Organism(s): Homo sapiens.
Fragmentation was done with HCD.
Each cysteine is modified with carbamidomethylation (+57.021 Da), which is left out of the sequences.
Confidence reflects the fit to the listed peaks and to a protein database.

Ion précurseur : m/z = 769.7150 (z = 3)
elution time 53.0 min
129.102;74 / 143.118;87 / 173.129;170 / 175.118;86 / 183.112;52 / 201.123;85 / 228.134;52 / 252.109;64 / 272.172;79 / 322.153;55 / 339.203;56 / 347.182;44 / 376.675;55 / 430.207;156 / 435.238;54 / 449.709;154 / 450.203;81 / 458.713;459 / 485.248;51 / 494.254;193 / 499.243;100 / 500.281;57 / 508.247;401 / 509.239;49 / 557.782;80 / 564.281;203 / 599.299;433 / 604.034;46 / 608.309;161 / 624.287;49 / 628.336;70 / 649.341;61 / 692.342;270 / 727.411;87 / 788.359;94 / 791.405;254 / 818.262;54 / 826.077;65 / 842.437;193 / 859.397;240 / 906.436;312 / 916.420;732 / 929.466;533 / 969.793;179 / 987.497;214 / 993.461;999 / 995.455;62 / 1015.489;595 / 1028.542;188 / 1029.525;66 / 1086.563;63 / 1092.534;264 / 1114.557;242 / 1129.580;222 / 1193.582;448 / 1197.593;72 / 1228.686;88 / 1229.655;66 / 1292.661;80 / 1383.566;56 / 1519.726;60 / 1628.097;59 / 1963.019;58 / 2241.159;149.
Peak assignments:
175.12: y1 +R
322.15: y2 +M[+15.9949]
435.24: y3 +L
564.28: y4 +E
692.34: y5 +Q
791.41: y6 +V
906.44: y7 +D
993.46: y8 +S
1092.53: y9 +V
1193.58: y10 +T
1292.66: y11 +V
788.36: b8
859.40: b9 +A
430.21: b9^2+
916.42: b10 +G
458.71: b10^2+
1015.49: b11 +V
508.25: b11^2+
1114.56: b12 +V
557.78: b12^2+
608.31: b13^2+ +T
500.28: y4-CH4SO
628.34: y5-CH4SO
727.41: y6-CH4SO
842.44: y7-CH4SO
929.47: y8-CH4SO
1028.54: y9-CH4SO
1129.58: y10-CH4SO
449.71: b10-H2O^2+
450.20: b10-NH3^2+
499.24: b11-H2O^2+
1197.59: b13-H2O
599.30: b13-H2O^2+
987.50: a11
1086.56: a12
173.13: internal VT-CO
183.11: internal VT-H2O
201.12: internal VT
228.13: internal VQ
Call: RQSGGSSQAGVVTVSDVQELM[+15.9949]R
Certainty: firm
Molecular formula: C92H159N31O36S; Theoretical neutral mass: 2306.1285 Da; Precursor error: -2.3 ppm; Matched intensity: 83%; Protein's organism: Homo sapiens; Neutral mass: 2306.123 Da